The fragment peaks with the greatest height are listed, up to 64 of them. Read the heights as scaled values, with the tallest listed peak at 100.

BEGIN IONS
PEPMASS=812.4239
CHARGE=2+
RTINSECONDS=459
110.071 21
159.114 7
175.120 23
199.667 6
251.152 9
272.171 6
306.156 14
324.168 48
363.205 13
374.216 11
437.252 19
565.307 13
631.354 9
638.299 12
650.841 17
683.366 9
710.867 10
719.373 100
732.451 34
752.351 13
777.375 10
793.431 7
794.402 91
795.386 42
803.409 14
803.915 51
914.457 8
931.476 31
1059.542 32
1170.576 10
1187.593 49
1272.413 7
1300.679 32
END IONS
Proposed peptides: {"SVHLQQHYKEQAR": "almost certain, 99%"}
PTMs: none
Calculated mass: 1622.8277 Da
Precursor error: +3.4 ppm
Share of listed intensity explained: 65%
Bond coverage: 8 of 12
Measured neutral mass: 1622.833 Da
Order not fixed by the main ion series: S1-V2, H7-Y8, K9-E10, Q11-A12
Matched peaks: immonium H = 110.071; a2 = 159.114; y1 = 175.120; internal HL = 251.152; b3-H2O = 306.156; b3 = 324.168; y3 = 374.216; b4 = 437.252; b5 = 565.307; y5 = 631.354; y10 2+ = 650.841; y11 2+ = 719.373; p-NH3 2+ = 803.915; y7-NH3 = 914.457; y7 = 931.476; y8 = 1059.542; y9-NH3 = 1170.576; y9 = 1187.593; y10 = 1300.679

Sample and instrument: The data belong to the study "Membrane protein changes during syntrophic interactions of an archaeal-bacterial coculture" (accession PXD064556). Species listed for the study: Nitratidesulfovibrio vulgaris str. Hildenborough and Methanococcus maripaludis S2. Sample conditions: material: whole cells; medium: CCMA medium, anaerobic, 37 °C; time: stationary phase. Enzymatic digestion was performed using trypsin. The spectra come from Orbitrap Exploris 480, and fragmentation was by HCD.